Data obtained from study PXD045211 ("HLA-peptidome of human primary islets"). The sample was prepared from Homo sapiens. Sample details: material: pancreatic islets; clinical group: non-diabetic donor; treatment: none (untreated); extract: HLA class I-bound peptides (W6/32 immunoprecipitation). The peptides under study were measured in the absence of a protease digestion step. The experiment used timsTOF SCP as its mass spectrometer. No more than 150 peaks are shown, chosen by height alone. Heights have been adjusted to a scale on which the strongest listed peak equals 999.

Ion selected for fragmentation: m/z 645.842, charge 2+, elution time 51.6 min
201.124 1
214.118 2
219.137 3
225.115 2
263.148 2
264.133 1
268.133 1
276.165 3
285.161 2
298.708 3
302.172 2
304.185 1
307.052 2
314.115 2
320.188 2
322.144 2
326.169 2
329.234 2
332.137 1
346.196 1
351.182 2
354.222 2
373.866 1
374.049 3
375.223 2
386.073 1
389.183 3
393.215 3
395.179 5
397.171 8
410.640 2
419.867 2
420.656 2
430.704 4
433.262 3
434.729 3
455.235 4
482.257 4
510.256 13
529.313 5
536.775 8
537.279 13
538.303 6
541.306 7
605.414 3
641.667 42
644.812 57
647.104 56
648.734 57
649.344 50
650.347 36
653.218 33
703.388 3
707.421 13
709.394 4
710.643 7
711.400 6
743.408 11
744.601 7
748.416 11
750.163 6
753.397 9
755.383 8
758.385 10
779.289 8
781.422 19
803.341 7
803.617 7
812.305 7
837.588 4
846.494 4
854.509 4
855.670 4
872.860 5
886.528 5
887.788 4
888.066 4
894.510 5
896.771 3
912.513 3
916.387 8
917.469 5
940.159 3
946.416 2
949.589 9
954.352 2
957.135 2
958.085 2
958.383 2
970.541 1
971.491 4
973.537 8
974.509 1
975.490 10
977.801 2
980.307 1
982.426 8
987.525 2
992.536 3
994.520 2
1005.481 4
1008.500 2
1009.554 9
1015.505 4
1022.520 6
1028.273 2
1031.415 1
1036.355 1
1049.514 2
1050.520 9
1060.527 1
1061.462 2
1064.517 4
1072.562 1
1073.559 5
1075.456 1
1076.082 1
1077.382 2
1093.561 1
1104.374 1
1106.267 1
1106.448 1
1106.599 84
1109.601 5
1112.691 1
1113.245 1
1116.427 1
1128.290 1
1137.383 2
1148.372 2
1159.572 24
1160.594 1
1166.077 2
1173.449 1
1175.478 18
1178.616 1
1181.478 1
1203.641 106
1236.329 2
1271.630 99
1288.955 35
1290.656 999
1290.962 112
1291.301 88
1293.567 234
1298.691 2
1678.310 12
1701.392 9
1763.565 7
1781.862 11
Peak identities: 219.137 y2 +SL, 781.422 y7, 894.510 y8 +I, 1106.599 y10 +PD, 1203.641 y11 +P, 397.171 b4, 510.256 b5 +I, 753.397 b7 +SR, 971.491 b9 +FA, 536.775 b10^2+ +T, 1159.572 b11 +S, 201.124 y2-H2O, 302.172 y3-H2O, 264.133 b3-H2O, 482.257 a5, 1290.656 p, 1160.594 b11 isotope
Top candidate: SPPDISRFATSL - 0.90
Matched intensity: 48%
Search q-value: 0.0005
Neutral mass: 1289.669 Da
Stretches of unproven order: P3-D4, S6-R7, F8-A9